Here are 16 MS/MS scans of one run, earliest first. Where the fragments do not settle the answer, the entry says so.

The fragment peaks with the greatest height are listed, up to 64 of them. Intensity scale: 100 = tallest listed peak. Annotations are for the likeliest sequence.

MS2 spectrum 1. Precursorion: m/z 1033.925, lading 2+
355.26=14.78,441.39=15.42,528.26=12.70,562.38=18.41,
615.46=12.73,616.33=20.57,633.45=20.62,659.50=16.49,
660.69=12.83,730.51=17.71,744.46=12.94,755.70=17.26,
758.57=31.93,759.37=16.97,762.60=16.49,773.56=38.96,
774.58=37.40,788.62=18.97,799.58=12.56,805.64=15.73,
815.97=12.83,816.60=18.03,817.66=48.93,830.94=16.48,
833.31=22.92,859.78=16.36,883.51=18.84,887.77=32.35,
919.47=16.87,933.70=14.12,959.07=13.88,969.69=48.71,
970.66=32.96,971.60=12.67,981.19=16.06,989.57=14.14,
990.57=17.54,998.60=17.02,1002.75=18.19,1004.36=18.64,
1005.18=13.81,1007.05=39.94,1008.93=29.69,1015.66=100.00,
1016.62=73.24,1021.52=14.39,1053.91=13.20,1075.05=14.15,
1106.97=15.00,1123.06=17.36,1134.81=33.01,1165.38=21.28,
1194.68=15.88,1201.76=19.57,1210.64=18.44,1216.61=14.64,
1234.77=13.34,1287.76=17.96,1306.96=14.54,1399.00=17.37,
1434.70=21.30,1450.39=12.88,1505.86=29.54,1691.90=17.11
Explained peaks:
ion	m/z
y6	562.38
y7	633.45
y8	762.60
y9	833.31
y12	1134.81
b7	805.64
b8	933.70
b9	990.57
b11	1234.77
b13	1434.70
b14	1505.86
b16	1691.90
y7-H2O	615.46
y7-NH3	616.33
y8-H2O	744.46
b11-H2O	1216.61
b12-H2O	1287.76
Match: TLWTSDTQGDEAEAGEGGEN [good]
Elemental formula: C83H123N23O39; Observed mass: 2065.835 Da; Order not fixed by the main ion series: T1-T7, D10-E11, G15-E16, G17-N20

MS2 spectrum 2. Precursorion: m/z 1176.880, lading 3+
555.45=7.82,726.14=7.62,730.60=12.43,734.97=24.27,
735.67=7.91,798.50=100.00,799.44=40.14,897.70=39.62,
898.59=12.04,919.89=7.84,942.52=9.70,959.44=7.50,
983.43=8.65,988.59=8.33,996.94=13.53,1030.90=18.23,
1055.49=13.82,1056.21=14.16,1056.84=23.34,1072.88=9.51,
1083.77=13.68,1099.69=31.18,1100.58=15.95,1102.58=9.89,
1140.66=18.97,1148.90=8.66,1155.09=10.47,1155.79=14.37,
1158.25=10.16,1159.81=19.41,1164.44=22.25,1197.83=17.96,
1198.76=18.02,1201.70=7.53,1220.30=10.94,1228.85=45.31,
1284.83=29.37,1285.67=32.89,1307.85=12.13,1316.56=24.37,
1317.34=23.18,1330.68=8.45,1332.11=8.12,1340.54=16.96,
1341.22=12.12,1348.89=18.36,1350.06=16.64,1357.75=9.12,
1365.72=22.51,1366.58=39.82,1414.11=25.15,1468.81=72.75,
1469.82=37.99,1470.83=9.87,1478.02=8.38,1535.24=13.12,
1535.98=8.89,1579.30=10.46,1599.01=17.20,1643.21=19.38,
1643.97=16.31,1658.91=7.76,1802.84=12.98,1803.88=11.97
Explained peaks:
ion	m/z
y7	798.50
y8	897.70
y10	1083.77
y11	1140.66
y12	1197.83
y13	1284.83
y15	1468.81
y15++	734.97
y20++	1056.84
y23++	1228.85
y24++	1285.67
y28++	1535.24
b8	959.44
b10	1201.70
b11	1330.68
b17++	1030.90
b24++	1316.56
b25++	1366.58
b30++	1643.21
y15-H2O++	726.14
y18-NH3++	919.89
y22-H2O++	1155.79
y23-H2O++	1220.30
b8-NH3	942.52
b9-NH3	1055.49
b24-H2O++	1307.85
y7 13C	799.44
y8 13C	898.59
y15 13C	1469.82
Match: SENENQEQIEESKEQ[Deamidated]QEPSSGGSVVPTVQEPK [tentative]; or SENENQEQIEESKEQQ[Deamidated]EPSSGGSVVPTVQEPK [tentative]
Observed mass: 3527.618 Da

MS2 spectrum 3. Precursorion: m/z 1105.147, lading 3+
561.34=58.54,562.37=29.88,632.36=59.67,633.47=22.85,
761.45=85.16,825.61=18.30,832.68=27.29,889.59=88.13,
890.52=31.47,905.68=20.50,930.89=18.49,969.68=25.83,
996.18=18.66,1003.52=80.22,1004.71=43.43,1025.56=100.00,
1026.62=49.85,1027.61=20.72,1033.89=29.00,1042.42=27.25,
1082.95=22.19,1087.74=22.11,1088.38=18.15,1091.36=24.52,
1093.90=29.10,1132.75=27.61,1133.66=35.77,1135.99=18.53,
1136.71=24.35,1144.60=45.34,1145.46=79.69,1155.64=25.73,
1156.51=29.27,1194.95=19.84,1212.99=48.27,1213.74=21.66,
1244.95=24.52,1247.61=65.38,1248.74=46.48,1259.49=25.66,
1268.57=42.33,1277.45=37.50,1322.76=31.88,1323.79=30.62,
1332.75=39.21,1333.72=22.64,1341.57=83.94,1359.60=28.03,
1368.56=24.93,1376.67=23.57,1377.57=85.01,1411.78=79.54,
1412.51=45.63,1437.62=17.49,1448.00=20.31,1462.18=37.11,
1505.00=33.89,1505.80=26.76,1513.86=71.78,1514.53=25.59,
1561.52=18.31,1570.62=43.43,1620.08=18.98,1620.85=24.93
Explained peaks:
ion	m/z
y5	561.34
y6	632.36
y7	761.45
y9	889.59
y10	1003.52
y12	1247.61
y21++	1145.46
y23++	1244.95
y26++	1411.78
y27++	1462.18
b10	1025.56
b13	1322.76
b14	1437.62
b17++	905.68
b19++	1033.89
b20++	1091.36
b22++	1212.99
b24++	1277.45
b25++	1341.57
b29++	1513.86
y20-H2O++	1087.74
y21-H2O++	1135.99
b25-H2O++	1332.75
y6 13C	633.47
y9 13C	890.52
y10 13C	1004.71
b10 13C	1026.62
y12 13C	1248.74
b13 13C	1323.79
Match: TAMSTPHVAEPAEN[Deamidated]EQDEQDENGAEASADLR [tentative]; or TAMSTPHVAEPAENEQDEQDEN[Deamidated]GAEASADLR [speculative]; or TAMSTPHVAEPAENEQDEQ[Deamidated]DENGAEASADLR [speculative]; or TAMSTPHVAEPAENEQ[Deamidated]DEQDENGAEASADLR [speculative]
Observed mass: 3312.419 Da

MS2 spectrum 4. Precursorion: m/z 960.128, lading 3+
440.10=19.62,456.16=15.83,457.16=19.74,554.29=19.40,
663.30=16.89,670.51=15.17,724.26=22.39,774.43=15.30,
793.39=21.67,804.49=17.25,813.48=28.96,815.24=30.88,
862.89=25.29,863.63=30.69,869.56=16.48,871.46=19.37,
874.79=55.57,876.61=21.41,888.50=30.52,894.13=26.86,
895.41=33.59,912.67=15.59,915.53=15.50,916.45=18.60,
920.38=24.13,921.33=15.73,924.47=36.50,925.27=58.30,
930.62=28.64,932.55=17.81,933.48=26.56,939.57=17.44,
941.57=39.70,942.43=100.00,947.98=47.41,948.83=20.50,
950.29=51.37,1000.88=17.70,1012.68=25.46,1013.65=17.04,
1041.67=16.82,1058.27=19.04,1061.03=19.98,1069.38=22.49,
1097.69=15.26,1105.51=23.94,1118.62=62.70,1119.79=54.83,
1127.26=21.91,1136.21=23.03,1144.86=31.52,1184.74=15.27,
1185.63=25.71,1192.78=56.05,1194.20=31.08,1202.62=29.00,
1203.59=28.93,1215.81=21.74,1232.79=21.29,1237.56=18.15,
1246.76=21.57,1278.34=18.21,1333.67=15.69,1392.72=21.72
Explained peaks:
ion	m/z
y8	863.63
y9	950.29
y11	1118.62
y12	1232.79
y13	1333.67
y19++	924.47
y22++	1069.38
y25++	1202.62
b7	670.51
b25++	1144.86
y7-H2O	774.43
y9-H2O	932.55
y9-NH3	933.48
b5-H2O	456.16
b5-NH3	457.16
b6-NH3	554.29
b19-H2O++	871.46
y11 13C	1119.79
Match: NANSSPVASTTPSASATTNPASATTLDQSK as its M+1 isotope [fair]; or N[Deamidated]ANSSPVASTTPSASATTNPASATTLDQSK [speculative]; or NAN[Deamidated]SSPVASTTPSASATTNPASATTLDQSK [speculative]
Observed mass: 2877.362 Da (M+1 peak)

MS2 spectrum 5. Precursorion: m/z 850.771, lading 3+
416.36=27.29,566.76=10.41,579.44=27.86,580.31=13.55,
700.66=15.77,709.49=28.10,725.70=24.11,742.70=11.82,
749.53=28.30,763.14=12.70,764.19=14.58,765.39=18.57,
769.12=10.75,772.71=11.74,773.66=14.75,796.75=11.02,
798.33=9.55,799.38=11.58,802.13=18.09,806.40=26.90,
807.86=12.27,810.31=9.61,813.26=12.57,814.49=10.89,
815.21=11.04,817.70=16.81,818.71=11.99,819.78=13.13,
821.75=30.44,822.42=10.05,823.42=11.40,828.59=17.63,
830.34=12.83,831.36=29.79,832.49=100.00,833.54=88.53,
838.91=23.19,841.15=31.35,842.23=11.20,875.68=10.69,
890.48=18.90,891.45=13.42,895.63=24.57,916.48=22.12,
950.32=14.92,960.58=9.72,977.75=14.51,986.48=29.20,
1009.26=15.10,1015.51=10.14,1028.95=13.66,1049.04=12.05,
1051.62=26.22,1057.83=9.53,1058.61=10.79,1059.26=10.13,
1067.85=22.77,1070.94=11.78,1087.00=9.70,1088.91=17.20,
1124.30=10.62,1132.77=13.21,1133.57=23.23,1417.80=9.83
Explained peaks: nothing assigned
Match: no reliable match
Observed mass: 2549.291 Da

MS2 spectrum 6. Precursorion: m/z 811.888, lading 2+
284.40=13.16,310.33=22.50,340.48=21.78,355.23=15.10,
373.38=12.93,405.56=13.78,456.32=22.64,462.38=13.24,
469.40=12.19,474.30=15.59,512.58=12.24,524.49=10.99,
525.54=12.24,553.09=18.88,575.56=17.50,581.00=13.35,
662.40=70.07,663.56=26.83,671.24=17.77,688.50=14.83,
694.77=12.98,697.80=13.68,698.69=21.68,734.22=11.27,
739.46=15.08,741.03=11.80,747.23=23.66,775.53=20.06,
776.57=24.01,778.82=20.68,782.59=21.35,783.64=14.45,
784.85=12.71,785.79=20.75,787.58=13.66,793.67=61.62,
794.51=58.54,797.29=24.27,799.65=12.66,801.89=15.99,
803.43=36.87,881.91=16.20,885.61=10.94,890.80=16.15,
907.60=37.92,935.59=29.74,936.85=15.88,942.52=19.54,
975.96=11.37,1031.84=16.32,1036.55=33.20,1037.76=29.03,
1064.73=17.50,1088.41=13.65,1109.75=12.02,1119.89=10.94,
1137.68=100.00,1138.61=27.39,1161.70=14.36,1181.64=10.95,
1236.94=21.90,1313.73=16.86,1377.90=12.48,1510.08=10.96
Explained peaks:
ion	m/z
y4	462.38
y5	575.56
y6	662.40
y7	793.67
y8	907.60
y9	1036.55
y10	1137.68
y11	1236.94
b11	1161.70
b13	1377.90
y7-H2O	775.53
y7-NH3	776.57
b5-NH3	469.40
y6 13C	663.56
y10 13C	1138.61
Match: IN[Deamidated]GTVTENMSLTDAR [firm]
Elemental formula: C65H111N19O27S; Observed mass: 1621.761 Da; Order not fixed by the main ion series: I1-T4, T12-D13, A14-R15

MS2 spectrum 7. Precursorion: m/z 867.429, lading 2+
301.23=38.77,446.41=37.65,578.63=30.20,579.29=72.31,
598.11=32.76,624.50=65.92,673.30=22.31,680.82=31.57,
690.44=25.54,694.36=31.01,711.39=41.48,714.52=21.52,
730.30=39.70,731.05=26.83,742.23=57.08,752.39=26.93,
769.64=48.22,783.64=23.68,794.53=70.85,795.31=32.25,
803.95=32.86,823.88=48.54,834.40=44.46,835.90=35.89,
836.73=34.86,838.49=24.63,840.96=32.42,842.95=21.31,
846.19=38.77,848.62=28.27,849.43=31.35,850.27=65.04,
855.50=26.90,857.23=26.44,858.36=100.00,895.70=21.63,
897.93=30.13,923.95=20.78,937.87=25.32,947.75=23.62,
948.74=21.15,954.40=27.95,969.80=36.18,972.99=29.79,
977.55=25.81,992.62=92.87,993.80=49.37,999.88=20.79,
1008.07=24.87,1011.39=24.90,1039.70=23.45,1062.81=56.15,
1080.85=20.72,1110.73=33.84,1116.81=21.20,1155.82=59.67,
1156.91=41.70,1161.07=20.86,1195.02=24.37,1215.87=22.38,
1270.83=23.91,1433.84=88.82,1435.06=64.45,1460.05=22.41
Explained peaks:
ion	m/z
y5	624.50
y8	895.70
y9	992.62
y10	1155.82
y10++	578.63
y11	1270.83
y12	1433.84
b2	301.23
b4	579.29
b5	742.23
b9	1110.73
b13++	794.53
p-H2O++	858.36
y9 13C	993.80
y10 13C	1156.91
Match: HYYDYPSIAHLVQK [good]
Elemental formula: C82H116N20O22; Observed mass: 1732.843 Da; Order not fixed by the main ion series: H1-Y2, S7-A9, H10-Q13

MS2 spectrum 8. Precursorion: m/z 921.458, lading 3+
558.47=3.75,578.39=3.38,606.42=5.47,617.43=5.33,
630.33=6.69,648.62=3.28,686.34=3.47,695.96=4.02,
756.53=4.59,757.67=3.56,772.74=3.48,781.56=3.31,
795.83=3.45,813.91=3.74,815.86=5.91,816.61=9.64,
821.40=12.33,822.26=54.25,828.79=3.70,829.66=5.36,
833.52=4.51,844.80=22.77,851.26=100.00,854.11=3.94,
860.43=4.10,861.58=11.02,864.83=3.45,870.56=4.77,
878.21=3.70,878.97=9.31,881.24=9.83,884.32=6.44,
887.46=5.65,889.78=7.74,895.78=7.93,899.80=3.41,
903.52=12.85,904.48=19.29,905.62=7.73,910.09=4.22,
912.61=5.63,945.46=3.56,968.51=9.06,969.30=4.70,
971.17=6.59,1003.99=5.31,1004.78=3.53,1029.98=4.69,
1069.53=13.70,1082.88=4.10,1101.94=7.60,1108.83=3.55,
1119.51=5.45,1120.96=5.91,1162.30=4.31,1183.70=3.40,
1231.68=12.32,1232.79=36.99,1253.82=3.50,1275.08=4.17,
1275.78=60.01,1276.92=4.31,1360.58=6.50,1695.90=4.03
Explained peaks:
ion	m/z
y8	887.46
y12++	695.96
y14++	795.83
y15++	860.43
y17++	968.51
y18++	1003.99
y21++	1183.70
y23++	1275.78
b7	756.53
y23-H2O+++	844.80
Match: LVSPETEASEESLQFN[Deamidated]LEKPATGER [speculative]; or LVSPETEASEESLQ[Deamidated]FNLEKPATGER [speculative]
Observed mass: 2761.352 Da

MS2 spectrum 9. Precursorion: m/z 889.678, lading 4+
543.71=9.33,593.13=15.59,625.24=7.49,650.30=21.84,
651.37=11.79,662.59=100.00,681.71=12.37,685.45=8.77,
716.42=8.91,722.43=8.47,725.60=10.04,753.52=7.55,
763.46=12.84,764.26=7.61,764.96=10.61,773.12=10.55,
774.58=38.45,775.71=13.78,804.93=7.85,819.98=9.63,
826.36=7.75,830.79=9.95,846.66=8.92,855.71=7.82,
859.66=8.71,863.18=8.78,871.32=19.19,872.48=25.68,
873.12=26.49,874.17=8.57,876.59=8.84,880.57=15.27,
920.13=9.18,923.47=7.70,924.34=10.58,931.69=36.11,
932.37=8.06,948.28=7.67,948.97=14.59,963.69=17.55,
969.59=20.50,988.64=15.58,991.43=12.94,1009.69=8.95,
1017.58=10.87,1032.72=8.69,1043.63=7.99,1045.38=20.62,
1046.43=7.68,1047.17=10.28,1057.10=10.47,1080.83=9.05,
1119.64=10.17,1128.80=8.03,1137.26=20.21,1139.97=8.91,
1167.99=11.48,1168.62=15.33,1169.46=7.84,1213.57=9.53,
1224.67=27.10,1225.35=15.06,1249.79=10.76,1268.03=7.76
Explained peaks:
ion	m/z
y5	593.13
y6	650.30
y7	763.46
y17++	923.47
y20++	1045.38
b16++	819.98
b17++	855.71
b19++	948.28
b23++	1167.99
b24++	1224.67
b25++	1268.03
b27+++	931.69
y6 13C	651.37
y7 13C	764.26
Match: GEEILIQHSAAETSGDAGEKPDVLSQELGMEGEK as its M+1 isotope [good]
Elemental formula: C148H240N40O59S; Observed mass: 3554.683 Da (M+1 peak); Order not fixed by the main ion series: G1-S14, G15-D16, G18-E19, K20-V23, Q26-E27, M30-K34

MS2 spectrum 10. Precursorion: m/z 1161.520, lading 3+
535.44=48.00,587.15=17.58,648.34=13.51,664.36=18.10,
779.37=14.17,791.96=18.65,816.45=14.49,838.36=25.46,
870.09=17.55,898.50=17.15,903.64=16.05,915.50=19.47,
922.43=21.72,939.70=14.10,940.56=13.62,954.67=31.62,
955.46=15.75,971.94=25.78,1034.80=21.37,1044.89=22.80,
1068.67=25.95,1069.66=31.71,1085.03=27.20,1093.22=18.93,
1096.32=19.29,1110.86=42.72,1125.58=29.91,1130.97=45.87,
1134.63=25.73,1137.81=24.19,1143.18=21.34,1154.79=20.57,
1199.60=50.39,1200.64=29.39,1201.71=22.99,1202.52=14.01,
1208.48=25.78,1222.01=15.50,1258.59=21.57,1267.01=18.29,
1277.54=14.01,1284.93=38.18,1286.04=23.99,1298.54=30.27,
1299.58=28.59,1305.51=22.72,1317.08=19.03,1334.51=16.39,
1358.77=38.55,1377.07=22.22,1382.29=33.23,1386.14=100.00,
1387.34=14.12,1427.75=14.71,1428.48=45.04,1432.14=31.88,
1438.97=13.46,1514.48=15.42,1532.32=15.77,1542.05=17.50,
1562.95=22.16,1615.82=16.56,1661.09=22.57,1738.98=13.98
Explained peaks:
ion	m/z
y4	535.44
y5	664.36
y7	838.36
y8	939.70
y9	1068.67
y10	1199.60
y11	1298.54
y12	1427.75
y15	1738.98
y15++	870.09
y19++	1134.63
y22++	1284.93
b17++	971.94
b19++	1093.22
b21++	1208.48
y8-NH3	922.43
y10 13C	1200.64
y11 13C	1299.58
Match: LTEELQTVEN[Deamidated]GYHDNPTLEVMETSSEMQEK [tentative]; or LTEELQ[Deamidated]TVENGYHDNPTLEVMETSSEMQEK [speculative]; or LTEELQTVENGYHDN[Deamidated]PTLEVMETSSEMQEK [speculative]
Observed mass: 3481.538 Da

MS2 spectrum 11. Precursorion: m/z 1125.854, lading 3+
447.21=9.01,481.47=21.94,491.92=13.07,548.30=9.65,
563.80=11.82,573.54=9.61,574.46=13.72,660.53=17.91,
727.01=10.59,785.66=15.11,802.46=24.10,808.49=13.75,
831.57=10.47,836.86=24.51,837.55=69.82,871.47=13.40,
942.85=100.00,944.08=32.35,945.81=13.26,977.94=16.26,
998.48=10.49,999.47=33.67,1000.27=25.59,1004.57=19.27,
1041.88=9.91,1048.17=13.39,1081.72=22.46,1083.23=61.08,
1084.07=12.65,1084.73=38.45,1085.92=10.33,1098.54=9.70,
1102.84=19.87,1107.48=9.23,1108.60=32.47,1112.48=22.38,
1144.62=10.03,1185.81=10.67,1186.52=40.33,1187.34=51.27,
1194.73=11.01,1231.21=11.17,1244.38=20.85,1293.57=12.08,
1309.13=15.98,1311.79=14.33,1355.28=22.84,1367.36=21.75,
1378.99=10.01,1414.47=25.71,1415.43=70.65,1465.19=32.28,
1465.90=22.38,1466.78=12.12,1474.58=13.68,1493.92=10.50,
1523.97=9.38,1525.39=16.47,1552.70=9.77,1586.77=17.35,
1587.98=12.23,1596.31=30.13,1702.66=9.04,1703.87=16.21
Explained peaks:
ion	m/z
y15++	837.55
y17++	942.85
y18++	999.47
y21++	1186.52
y22++	1244.38
y26++	1465.19
y28++	1596.31
b4	447.21
b5	548.30
b9	1004.57
b15	1702.66
b19++	1107.48
b25++	1415.43
b8-H2O	871.47
b13-H2O	1474.58
b19-H2O++	1098.54
Match: AIFDTPDEDPNYNPLPEERPGGFAWGEGQ[Deamidated]R [fair]
Observed mass: 3374.540 Da

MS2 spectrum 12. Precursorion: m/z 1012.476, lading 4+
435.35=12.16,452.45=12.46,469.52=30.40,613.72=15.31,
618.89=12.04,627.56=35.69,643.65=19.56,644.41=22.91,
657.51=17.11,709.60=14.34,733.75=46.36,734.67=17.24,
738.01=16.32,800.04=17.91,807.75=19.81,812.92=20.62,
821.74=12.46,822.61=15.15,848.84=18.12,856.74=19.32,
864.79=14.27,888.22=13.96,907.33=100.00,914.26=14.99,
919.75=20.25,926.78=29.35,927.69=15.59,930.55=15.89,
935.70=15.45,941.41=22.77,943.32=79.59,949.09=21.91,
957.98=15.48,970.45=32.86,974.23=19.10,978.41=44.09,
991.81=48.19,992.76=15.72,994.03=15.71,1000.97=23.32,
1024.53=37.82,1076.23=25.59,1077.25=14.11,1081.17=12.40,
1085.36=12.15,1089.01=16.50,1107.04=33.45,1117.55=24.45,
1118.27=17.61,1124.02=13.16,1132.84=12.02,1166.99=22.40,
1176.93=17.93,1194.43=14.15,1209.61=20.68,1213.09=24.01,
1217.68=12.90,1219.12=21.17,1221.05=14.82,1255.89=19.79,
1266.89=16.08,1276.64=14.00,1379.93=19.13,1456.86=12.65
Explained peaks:
ion	m/z
y4	469.52
y12++	733.75
y15++	907.33
y17++	1024.53
y18++	1081.17
y21++	1217.68
b20++	1117.55
b18-H2O++	991.81
Match: AYSQEEITQGFEETGDTLYAPYSTHFQLQN[Deamidated]QPPQK [speculative]; or AYSQEEITQGFEETGDTLYAPYSTHFQLQ[Deamidated]NQPPQK [speculative]; or AYSQEEITQGFEETGDTLYAPYSTHFQ[Deamidated]LQNQPPQK [speculative]; or AYSQEEITQGFEETGDTLYAPYSTHFQLQNQ[Deamidated]PPQK [speculative]
Observed mass: 4045.875 Da

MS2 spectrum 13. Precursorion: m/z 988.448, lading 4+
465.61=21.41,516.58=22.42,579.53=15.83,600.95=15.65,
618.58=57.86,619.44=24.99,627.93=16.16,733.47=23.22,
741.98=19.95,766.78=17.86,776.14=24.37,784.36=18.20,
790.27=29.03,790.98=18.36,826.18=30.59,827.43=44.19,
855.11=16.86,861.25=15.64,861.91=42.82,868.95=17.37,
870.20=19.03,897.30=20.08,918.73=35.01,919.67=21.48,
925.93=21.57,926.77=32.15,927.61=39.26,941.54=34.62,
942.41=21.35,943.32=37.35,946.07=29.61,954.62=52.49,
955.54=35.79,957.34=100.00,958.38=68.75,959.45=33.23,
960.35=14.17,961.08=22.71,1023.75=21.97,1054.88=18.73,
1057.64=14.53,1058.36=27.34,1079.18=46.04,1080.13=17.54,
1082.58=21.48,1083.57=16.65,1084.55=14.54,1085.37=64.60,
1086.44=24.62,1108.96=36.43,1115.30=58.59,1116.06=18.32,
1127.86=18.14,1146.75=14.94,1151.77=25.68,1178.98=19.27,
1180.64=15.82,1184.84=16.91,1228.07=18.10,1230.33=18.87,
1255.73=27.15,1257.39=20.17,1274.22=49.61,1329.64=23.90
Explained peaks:
ion	m/z
y7	897.30
y13++	790.27
y16++	926.77
y18++	1057.64
y20++	1178.98
y23++	1329.64
y6 or b7	826.18
y15++ or b15++	861.25
y19++ or b19++	1115.30
Match: GSMYMQQQQPLLSTQDFNMAADIDPQNADVYHHR as its M+1 isotope [speculative]; or GSMYMQQQQPLLSTQDFNMAADIDPQN[Deamidated]ADVYHHR [speculative]; or GSMYMQ[Deamidated]QQQPLLSTQDFNMAADIDPQNADVYHHR [speculative]; or GSMYMQQ[Deamidated]QQPLLSTQDFNMAADIDPQNADVYHHR [speculative]
Observed mass: 3949.763 Da (M+1 peak)

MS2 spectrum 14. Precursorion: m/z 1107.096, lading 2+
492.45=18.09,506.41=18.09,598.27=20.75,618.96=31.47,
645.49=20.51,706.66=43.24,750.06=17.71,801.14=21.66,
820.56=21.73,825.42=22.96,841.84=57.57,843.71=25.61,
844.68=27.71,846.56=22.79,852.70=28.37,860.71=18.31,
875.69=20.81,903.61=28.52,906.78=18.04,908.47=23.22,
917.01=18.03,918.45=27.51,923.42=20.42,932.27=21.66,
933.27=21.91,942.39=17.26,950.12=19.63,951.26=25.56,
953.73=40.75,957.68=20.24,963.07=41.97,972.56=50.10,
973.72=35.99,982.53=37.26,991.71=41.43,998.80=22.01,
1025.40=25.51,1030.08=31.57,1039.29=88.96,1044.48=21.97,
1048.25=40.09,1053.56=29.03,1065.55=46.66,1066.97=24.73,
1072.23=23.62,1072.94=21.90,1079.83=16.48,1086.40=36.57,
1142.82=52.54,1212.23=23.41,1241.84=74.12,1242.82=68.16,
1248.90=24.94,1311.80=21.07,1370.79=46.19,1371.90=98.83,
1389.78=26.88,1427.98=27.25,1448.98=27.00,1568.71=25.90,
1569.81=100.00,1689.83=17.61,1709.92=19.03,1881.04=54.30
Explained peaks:
ion	m/z
y6	645.49
y8	843.71
y9	972.56
y11	1142.82
b7	903.61
b11	1241.84
b12	1370.79
b14	1568.71
b8-H2O	982.53
b9-H2O	1053.56
a7	875.69
y9 13C	973.72
b11 13C	1242.82
Match: VYVYLQHPAGIEPTPTLTLT [fair]
Observed mass: 2212.177 Da

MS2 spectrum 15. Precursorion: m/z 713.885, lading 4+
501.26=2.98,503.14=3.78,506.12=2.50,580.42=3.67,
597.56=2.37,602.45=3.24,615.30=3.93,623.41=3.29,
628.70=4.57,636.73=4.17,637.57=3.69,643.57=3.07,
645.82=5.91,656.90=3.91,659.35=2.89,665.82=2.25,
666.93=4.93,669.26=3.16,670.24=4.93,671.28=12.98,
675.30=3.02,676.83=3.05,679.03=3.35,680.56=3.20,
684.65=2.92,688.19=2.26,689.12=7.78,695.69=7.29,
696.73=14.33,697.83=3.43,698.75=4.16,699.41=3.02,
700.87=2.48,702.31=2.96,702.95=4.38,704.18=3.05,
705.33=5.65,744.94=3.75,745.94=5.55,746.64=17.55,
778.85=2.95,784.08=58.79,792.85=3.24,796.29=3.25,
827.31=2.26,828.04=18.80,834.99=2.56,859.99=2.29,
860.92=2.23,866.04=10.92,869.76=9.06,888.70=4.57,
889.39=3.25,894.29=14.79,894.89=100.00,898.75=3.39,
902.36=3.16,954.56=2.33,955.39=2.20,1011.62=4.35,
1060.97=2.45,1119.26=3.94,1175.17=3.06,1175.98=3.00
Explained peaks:
ion	m/z
y15++	869.76
y21+++	784.08
y24+++	894.89
b5	503.14
Match: GISNMLDVNGLFTLSHITQLVLSHNK as its M+1 isotope [good]
Elemental formula: C126H207N35O38S; Observed mass: 2851.511 Da (M+1 peak); Order not fixed by the main ion series: G1-I2, S3-M5, L6-L11, F12-K26

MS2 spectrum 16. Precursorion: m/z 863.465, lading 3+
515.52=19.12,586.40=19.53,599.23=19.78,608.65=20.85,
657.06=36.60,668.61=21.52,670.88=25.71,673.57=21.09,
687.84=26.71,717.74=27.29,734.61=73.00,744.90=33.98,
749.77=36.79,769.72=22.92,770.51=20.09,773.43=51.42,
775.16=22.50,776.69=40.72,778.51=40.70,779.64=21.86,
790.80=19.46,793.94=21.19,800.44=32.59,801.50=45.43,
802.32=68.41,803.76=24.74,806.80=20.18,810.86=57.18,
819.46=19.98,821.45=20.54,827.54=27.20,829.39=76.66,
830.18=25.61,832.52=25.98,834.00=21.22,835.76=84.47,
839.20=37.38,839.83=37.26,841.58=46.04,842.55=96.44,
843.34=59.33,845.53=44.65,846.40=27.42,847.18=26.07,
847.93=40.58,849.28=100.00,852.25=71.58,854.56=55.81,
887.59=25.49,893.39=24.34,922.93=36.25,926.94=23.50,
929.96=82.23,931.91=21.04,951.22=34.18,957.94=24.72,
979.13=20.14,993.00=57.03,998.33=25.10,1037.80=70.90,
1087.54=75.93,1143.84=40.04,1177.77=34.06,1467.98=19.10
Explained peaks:
ion	m/z
y4	515.52
y5	586.40
y8	801.50
b14++	773.43
b17++	922.93
b20++	1037.80
b21++	1087.54
b22++	1143.84
b19-H2O++	993.00
Match: IVVQ[Deamidated]GEPGDEFFIILEGSAAVLQR [speculative]; or IVVQGEPGDEFFIILEGSAAVLQR as its M+1 isotope [speculative]
Observed mass: 2587.373 Da

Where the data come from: The sample was sourced from Homo sapiens. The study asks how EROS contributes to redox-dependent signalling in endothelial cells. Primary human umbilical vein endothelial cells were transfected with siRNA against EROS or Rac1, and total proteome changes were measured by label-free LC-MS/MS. Proteins were digested with trypsin. Spectra were acquired by CID fragmentation; the instrument was LTQ Orbitrap Elite. Fragments were measured at unit resolution, so match them within 0.5 m/z.